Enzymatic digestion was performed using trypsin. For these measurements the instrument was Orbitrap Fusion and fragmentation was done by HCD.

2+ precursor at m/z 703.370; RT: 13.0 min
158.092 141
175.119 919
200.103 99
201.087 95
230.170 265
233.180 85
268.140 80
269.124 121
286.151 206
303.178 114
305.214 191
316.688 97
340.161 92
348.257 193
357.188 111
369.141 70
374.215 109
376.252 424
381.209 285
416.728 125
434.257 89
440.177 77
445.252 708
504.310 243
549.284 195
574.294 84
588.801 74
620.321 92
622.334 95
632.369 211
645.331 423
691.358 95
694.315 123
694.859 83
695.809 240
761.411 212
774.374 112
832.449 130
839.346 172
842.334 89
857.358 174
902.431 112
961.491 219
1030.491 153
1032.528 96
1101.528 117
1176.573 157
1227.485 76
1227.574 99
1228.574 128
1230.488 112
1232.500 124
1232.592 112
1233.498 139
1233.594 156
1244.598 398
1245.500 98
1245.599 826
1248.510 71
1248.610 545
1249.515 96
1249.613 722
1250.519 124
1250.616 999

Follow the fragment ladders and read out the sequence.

Since the precursor at m/z 703.370 has charge 2+, its neutral mass is 1404.725 Da.

y series | from C-terminus | start H2O + H+ (19.018):
y1 175.119: +156.101 = R
y2 303.178: +128.059 = Q
y3 374.215: +71.037 = A
y4 445.252: +71.037 = A
y5 574.294: +129.042 = E
y6 645.331: +71.037 = A
y7 774.374: +129.043 = E
y8 902.431: +128.057 = Q
y9 1030.491: +128.060 = Q
Beyond the last y ion, up to the whole peptide (MH+): 375.24 = A with the terminal +304.21

b series, N-terminal end first, starting from the mass of a proton (1.007):
b1 376.252: +375.245 = A with the terminal +304.21
b2 504.310: +128.058 = Q
b3 632.369: +128.059 = Q
b4 761.411: +129.042 = E
b5 832.449: +71.038 = A
b6 961.491: +129.042 = E
b7 1032.528: +71.037 = A
Beyond the last b ion, up to the whole peptide (MH+, less water): 355.19 = a stretch of undetermined residues

The matched sequence, (tmtpro)-AQQEAEAAQR, has a theoretical mass of 1404.728 Da.

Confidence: 0.99
Marked peaks: 175.119 y1 | 445.252 y4 | 376.252 b1 | 645.331 y6 | 504.310 b2 | 961.491 b6 | 761.411 b4 | 632.369 b3 | 286.151 y2-NH3 | 348.257 a1 | 305.214 intact tag | 1030.491 y9 | 158.092 y1-NH3 | 832.449 b5 | 303.178 y2 | 774.374 y7 | 902.431 y8 | 357.188 y3-NH3 | 374.215 y3 | 1032.528 b7 | 574.294 y5 | 694.859 precursor-NH3++